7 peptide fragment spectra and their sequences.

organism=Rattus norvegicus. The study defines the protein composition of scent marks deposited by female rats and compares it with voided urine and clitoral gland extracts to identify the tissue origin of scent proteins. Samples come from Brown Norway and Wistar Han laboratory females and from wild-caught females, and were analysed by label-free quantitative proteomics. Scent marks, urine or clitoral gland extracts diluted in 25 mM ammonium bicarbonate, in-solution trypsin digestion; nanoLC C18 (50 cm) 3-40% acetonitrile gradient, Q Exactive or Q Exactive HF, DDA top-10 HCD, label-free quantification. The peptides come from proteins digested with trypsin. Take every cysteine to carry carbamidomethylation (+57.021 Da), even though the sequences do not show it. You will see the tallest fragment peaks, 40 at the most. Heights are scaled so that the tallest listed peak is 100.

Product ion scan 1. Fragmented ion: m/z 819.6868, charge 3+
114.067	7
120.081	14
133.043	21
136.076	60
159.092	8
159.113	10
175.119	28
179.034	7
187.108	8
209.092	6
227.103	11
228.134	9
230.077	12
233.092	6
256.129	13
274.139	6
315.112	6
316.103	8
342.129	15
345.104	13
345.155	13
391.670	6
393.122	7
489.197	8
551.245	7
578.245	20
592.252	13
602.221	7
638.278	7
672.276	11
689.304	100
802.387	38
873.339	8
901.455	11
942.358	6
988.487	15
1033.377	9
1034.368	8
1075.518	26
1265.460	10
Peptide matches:
1. EPVQDSCGCYSVSSVLPGCAER 0.90
Precursor error: -0.8 ppm; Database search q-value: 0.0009; Organism: Rattus norvegicus; Residues the ladder does not order: E1-P2, V3-G8, Y10-V12, G18-E21
What each peak is:
* 689.304 = y6+
* 136.076 = imm. Y
* 802.387 = y7+
* 175.119 = y1+
* 1075.518 = y10+
* 133.043 = imm. C(cam)
* 988.487 = y9+
* 345.155 = y6++
* 256.129 = internal SVS-H2O
* 592.252 = y5+
* 901.455 = y8+
* 672.276 = y6-NH3+
* 227.103 = b2+
* 159.113 = internal SV-CO
* 1265.460 = b11-H2O+
* 1033.377 = b9+
* 228.134 = internal VQ
* 187.108 = internal SV
* 873.339 = b8+
* 551.245 = b5-H2O+
* 638.278 = b6-H2O+
* 315.112 = internal PGC
* 274.139 = internal SVS
* 209.092 = b2-H2O+

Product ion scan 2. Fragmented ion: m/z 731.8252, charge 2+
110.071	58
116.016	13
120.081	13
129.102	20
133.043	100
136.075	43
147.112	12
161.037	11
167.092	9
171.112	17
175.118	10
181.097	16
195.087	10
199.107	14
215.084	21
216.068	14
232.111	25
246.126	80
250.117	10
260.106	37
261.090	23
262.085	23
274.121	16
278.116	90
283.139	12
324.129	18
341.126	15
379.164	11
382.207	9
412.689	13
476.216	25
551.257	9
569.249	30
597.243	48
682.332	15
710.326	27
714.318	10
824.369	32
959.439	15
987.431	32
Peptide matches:
1. CIEGHINYPTCV 0.99
Precursor error: -1.5 ppm; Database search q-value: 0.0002; Residues the ladder does not order: C1-I2, E3-H5, C11-V12
What each peak is:
* 133.043 = a1+
* 278.116 = y2+
* 246.126 = a2+
* 110.071 = imm. H
* 597.243 = b5+
* 136.075 = imm. Y
* 260.106 = y2-H2O+
* 824.369 = b7+
* 987.431 = b8+
* 569.249 = a5+
* 710.326 = b6+
* 476.216 = y4+
* 262.085 = internal TC
* 324.129 = internal EGH
* 171.112 = internal PT-CO
* 274.121 = b2+
* 181.097 = internal PT-H2O
* 959.439 = a8+
* 682.332 = a6+
* 199.107 = internal PT
* 412.689 = b7++
* 379.164 = y3+
* 195.087 = internal GH
* 167.092 = internal GH-CO

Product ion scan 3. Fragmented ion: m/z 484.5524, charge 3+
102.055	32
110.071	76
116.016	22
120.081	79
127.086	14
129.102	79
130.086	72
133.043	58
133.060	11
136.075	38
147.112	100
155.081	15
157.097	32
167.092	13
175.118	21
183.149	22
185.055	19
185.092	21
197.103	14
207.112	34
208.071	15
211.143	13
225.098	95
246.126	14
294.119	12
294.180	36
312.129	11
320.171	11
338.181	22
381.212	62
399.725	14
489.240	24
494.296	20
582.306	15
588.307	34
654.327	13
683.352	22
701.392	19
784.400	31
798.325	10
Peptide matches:
1. ISHSEEDCLSFK 0.99
Precursor error: -3.1 ppm; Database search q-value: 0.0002; Organism: Rattus norvegicus; Residues the ladder does not order: I1-H3, S4-D7
What each peak is:
* 147.112 = y1+
* 129.102 = y1-H2O+
* 120.081 = imm. F
* 110.071 = imm. H
* 130.086 = y1-NH3+
* 381.212 = y3+
* 133.043 = imm. C(cam)
* 294.180 = y2+
* 102.055 = imm. E
* 338.181 = b3+
* 494.296 = y4+
* 654.327 = y5+
* 294.119 = internal SHS-H2O
* 312.129 = internal SHS
* 320.171 = b3-H2O+
* 798.325 = b7+

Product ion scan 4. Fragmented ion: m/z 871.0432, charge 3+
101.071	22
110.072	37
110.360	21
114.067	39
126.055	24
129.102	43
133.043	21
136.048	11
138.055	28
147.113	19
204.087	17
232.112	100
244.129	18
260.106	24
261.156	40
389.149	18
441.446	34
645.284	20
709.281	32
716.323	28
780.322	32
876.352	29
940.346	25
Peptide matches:
1. CVEAHKEEVTDLM[Oxidation]LCAGEM[Oxidation]DGGK 0.90
Precursor error: +0.3 ppm; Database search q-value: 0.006; Residues the ladder does not order: C1-V2, A4-L14, G17-D20
What each peak is:
* 232.112 = a2+
* 129.102 = y1-H2O+
* 261.156 = y3+
* 110.072 = imm. H
* 709.281 = y7+
* 780.322 = y8+
* 876.352 = y9-CH4SO+
* 716.323 = y8-CH4SO+
* 940.346 = y9+
* 260.106 = b2+
* 133.043 = a1+
* 645.284 = y7-CH4SO+
* 147.113 = y1+
* 244.129 = y3-NH3+
* 389.149 = b3+

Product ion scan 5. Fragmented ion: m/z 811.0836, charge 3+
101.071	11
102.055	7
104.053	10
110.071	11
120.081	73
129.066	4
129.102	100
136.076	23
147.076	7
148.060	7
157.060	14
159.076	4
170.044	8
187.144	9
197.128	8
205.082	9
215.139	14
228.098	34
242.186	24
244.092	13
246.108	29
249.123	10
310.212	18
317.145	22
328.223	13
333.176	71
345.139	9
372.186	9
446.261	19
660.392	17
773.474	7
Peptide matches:
1. SSAAMTTYAGIFTDQLLTLLKGE 0.90
Precursor error: -2.6 ppm; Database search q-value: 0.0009; Organism: Rattus norvegicus; Residues the ladder does not order: S1-A3, M5-L16, T18-L19
What each peak is:
* 120.081 = imm. F
* 333.176 = y3+
* 228.098 = b3-H2O+
* 246.108 = b3+
* 242.186 = internal LK
* 136.076 = imm. Y
* 317.145 = b4+
* 446.261 = y4+
* 310.212 = internal LLT-H2O
* 660.392 = y6+
* 157.060 = b2-H2O+
* 215.139 = internal LT
* 244.092 = internal DQ
* 328.223 = internal LLT
* 101.071 = imm. Q
* 104.053 = imm. M
* 249.123 = internal FT
* 187.144 = internal LT-CO
* 345.139 = internal TDQ
* 205.082 = y2+
* 197.128 = internal LT-H2O
* 147.076 = a2+
* 148.060 = y1+
* 102.055 = imm. E
* 773.474 = y7+
* 129.066 = internal AG
* 159.076 = internal SA

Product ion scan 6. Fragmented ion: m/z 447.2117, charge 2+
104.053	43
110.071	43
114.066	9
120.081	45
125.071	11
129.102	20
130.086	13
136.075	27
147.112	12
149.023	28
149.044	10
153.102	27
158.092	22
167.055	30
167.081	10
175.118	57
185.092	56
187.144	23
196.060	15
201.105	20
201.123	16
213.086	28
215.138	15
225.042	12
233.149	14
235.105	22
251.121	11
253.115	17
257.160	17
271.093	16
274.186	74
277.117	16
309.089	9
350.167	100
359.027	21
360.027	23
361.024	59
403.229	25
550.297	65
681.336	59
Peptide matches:
1. DPMFEVR 0.99
Precursor error: -2.7 ppm; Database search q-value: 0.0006; Organism: Rattus norvegicus; Residues the ladder does not order: D1-P2
What each peak is:
* 274.186 = y2+
* 550.297 = y4+
* 681.336 = y5+
* 175.118 = y1+
* 185.092 = a2+
* 120.081 = imm. F
* 104.053 = imm. M
* 213.086 = b2+
* 403.229 = y3+
* 158.092 = y1-NH3+
* 257.160 = y2-NH3+
* 277.117 = internal FE

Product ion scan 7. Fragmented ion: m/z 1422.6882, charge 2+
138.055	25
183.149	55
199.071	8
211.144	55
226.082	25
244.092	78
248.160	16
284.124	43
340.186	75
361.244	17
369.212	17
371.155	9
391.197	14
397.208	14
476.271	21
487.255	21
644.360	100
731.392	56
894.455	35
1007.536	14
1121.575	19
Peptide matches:
1. ENIPLEFSEDCLYLNIYSPADLTK 0.90
Precursor error: +1.5 ppm; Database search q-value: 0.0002; Organism: Rattus norvegicus; Residues the ladder does not order: E1-N2, I3-L14, P19-A20, T23-K24
What each peak is:
* 644.360 = y6+
* 244.092 = b2+
* 340.186 = internal PLE
* 731.392 = y7+
* 183.149 = internal IP-CO
* 211.144 = internal IP
* 284.124 = internal PAD
* 894.455 = y8+
* 226.082 = b2-H2O+
* 476.271 = y4+
* 487.255 = internal PLEF
* 1121.575 = y10+
* 361.244 = y3+
* 248.160 = y2+
* 1007.536 = y9+
* 391.197 = internal YLN
* 397.208 = internal PADL
* 371.155 = internal SPAD